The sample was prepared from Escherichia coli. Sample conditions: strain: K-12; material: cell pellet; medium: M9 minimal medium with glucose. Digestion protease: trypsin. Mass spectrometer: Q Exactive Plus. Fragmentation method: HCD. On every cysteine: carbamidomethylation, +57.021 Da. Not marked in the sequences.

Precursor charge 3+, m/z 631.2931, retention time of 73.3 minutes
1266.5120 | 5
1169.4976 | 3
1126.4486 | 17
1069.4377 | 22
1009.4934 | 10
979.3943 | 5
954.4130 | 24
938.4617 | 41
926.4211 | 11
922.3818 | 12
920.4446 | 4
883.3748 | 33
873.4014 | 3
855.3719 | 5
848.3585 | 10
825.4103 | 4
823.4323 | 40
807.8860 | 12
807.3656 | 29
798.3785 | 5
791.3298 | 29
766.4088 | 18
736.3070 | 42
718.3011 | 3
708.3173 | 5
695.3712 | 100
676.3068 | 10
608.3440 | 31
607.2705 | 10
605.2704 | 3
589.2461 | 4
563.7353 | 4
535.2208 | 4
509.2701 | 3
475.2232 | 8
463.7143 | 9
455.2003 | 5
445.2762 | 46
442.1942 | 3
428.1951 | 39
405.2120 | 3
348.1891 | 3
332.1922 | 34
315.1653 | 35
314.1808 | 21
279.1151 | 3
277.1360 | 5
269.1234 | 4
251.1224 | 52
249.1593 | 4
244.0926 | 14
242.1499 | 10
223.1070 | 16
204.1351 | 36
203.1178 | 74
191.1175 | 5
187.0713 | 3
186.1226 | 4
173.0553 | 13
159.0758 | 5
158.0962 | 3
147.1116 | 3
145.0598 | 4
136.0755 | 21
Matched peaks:
y1+: 147.1116
y2+: 204.1351
y3+: 332.1922
y4+: 445.2762
y5+: 608.3440
y6+: 695.3712
y6++: 348.1891
y7+: 766.4088
y8+: 823.4323
y9+: 938.4617
y10+: 1009.4934
b2+: 279.1151
b5+: 607.2705
b6+: 736.3070
b7+: 883.3748
b7++: 442.1942
b8+: 954.4130
b9+: 1069.4377
b9++: 535.2208
b10+: 1126.4486
b10++: 563.7353
y2-H2O+: 186.1226
y3-H2O+: 314.1808
y3-NH3+: 315.1653
y9-H2O+: 920.4446
y15-H2O++: 798.3785
b5-H2O+: 589.2461
b6-H2O+: 718.3011
b12-H2O+: 1266.5120
a2+: 251.1224
a6+: 708.3173
a8+: 926.4211
internal DG-CO: 145.0598
internal AS: 159.0758
internal DG: 173.0553
internal AD: 187.0713
internal LQ: 242.1499
internal ADG: 244.0926
internal YLQ: 405.2120
Y immonium: 136.0755
Ranking:
* FMGRDEFADGASYLQGK (prob. 0.99)
Error: +0.2 ppm
Matched intensity: 71%
Backbone bonds with an ion: 13 of 16
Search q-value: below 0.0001
Taxon: Escherichia coli